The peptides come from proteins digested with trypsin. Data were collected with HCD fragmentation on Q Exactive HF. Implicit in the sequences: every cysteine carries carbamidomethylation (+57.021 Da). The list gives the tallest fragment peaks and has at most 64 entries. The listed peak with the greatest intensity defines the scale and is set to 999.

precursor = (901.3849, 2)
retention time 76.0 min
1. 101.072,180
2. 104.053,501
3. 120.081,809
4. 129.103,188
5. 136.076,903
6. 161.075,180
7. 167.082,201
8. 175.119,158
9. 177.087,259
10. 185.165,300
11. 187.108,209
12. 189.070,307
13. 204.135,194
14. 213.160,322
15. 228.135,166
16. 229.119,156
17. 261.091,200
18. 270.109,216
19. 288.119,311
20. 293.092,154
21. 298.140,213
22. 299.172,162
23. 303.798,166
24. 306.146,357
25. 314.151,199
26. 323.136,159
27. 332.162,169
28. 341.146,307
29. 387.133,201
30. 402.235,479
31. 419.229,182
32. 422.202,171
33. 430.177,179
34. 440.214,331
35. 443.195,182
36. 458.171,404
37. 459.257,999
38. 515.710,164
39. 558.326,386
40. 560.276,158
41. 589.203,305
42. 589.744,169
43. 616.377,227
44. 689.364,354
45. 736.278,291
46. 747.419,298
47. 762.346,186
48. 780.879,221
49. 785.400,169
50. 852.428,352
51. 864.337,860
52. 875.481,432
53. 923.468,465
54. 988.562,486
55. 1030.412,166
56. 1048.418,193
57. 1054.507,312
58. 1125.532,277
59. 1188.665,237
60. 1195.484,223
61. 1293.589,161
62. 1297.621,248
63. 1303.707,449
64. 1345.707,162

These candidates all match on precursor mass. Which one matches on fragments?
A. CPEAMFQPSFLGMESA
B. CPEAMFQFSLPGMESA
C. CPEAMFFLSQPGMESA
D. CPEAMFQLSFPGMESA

Select A (CPEAMFQPSFLGMESA). Ion matches (b and y): 8 for A, 6 for B, 5 for C and 6 for D.

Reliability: secure
Labelled peaks: 864.337 = b7, 120.081 = immonium F, 104.053 = immonium M, 458.171 = b4, 288.119 = y3-18, 589.203 = b5, 736.278 = b6, 177.087 = y2, 1195.484 = b10, 298.140 = internal PEA, 387.133 = b3, 314.151 = internal PSF-18, 1048.418 = b9, 101.072 = immonium Q, 430.177 = a4, 332.162 = internal PSF, 1030.412 = b9-18